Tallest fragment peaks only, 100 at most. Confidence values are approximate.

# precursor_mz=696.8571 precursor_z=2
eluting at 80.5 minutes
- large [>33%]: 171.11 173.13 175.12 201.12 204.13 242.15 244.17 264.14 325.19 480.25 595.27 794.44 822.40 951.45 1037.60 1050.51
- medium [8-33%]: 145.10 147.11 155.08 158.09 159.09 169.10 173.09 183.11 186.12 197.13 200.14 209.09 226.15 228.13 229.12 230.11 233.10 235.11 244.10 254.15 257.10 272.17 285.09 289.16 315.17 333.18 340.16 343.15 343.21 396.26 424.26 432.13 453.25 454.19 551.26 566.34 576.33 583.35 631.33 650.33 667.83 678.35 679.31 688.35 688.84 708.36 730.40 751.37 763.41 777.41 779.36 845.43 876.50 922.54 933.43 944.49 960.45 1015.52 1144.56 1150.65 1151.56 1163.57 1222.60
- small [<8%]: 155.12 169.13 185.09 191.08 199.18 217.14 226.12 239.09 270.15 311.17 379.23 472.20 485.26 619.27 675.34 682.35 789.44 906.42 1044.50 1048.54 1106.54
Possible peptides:
  GLATVENLDFEK(+57.02) | 70%
Observed mass: 1391.700 Da
Peak identities: [(204.13, "y1"), (333.18, "y2"), (480.25, "y3"), (595.27, "y4"), (708.36, "y5"), (822.40, "y6"), (951.45, "y7"), (1050.51, "y8"), (1151.56, "y9"), (1222.60, "y10"), (171.11, "b2"), (242.15, "b3"), (186.12, "y1-H2O"), (315.17, "y2-H2O"), (933.43, "y7-H2O"), (325.19, "b4-H2O"), (424.26, "b5-H2O"), (688.35, "precursor-NH3^2"), (472.20, "internal ENLD")]

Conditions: The sample comes from Bombyx mori. Protease for the digest: trypsin. Tandem mass spectra were obtained on Orbitrap Exploris 480 by means of HCD fragmentation.